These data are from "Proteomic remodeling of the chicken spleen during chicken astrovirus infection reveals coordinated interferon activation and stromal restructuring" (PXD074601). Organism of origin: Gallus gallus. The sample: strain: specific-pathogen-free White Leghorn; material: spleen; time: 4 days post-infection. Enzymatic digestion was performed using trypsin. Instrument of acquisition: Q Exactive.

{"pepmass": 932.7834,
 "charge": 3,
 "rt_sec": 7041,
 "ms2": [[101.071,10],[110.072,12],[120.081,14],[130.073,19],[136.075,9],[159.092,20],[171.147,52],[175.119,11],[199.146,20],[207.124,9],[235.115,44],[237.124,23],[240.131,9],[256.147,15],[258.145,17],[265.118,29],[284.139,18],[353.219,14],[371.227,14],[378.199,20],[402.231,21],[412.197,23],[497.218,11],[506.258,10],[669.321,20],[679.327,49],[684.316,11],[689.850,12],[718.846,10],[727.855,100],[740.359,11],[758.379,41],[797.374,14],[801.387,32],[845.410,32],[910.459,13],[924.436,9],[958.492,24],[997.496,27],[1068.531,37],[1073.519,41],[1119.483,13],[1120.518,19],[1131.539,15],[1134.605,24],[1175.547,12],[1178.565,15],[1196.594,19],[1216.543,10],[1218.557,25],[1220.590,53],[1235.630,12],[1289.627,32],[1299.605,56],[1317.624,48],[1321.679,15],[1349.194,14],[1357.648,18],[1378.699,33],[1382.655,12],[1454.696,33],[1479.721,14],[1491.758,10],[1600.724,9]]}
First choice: VVGGEDARPYSWPWQASLQYQSSGK
Estimated confidence: 0.99
Modifications: none | Calculated monoisotopic mass: 2795.3303 Da | Backbone bonds with an ion: 12 of 24 | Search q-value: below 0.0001 | Protein match: pancreatic elastase II (CELA2A, A0A3Q2U6P1) | Species: Gallus gallus | Observed mass: 2795.328 Da | Order not shown by the fragments: G3-S11, S22-K25
Fragment annotation: 101.071 (Q immonium) | 136.075 (Y immonium) | 159.092 (W immonium) | 171.147 (a2+) | 199.146 (b2+) | 378.199 (y4+) | 412.197 (int(PWQ)) | 506.258 (y5+) | 669.321 (y6+) | 740.359 (y13++) | 797.374 (y7+) | 910.459 (y8+) | 997.496 (y9+) | 1068.531 (y10+) | 1131.539 (b11+) | 1178.565 (y11-H2O+) | 1196.594 (y11+) | 1289.627 (a12+) | 1299.605 (y23++) | 1317.624 (b12+) | 1382.655 (y12+) | 1479.721 (y13+)